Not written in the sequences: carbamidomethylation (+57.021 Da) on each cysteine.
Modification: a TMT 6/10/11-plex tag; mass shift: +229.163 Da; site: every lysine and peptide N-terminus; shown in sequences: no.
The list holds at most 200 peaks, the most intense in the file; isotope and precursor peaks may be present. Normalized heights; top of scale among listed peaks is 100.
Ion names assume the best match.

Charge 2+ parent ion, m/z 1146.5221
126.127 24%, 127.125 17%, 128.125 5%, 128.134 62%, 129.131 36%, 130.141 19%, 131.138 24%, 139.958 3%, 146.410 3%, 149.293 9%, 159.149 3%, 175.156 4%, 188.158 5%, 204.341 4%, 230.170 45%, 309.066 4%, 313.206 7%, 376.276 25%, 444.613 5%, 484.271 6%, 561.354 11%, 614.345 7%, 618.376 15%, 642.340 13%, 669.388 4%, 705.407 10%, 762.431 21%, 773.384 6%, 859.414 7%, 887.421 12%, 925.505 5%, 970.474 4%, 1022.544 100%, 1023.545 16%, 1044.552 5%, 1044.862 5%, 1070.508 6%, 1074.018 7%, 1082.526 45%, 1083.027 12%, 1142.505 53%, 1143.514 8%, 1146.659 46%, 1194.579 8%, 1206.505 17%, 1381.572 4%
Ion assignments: 126.127 -> reporter ion | 127.125 -> reporter ion | 128.125 -> reporter ion | 128.134 -> reporter ion | 129.131 -> reporter ion | 130.141 -> reporter ion | 131.138 -> reporter ion | 230.170 -> tag ion | 376.276 -> y1 | 484.271 -> b4-CH4SO | 561.354 -> y3 | 618.376 -> y4 | 642.340 -> b6-CH4SO | 705.407 -> y5 | 762.431 -> y6 | 1022.544 -> y8 | 1023.545 -> y8 13C | 1194.579 -> y10 | 1206.505 -> b11-CH4SO
Top hit: M(+15.99)GGGGTM(+15.99)NMGDPYGSGGQK
Conf.: 35%
Could also be: MGGGGTM(+15.99)NM(+15.99)GDPYGSGGQK, probability 30%; M(+15.99)GGGGTMNM(+15.99)GDPYGSGGQK, probability 25%
Localization is not certain.
Taxon: Mus musculus; Precursor neutral mass: 2291.030 Da

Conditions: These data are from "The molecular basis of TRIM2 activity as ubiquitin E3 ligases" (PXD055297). Species in the dataset: Homo sapiens and Mus musculus. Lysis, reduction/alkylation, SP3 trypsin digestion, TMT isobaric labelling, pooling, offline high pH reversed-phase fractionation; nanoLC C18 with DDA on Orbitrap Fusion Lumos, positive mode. Conditions of this sample: method: TMT isobaric labelling, high pH reversed-phase fractionation, nanoLC-MS/MS DDA; fraction: fraction 10. Proteins were digested with trypsin. Fragmentation method: HCD.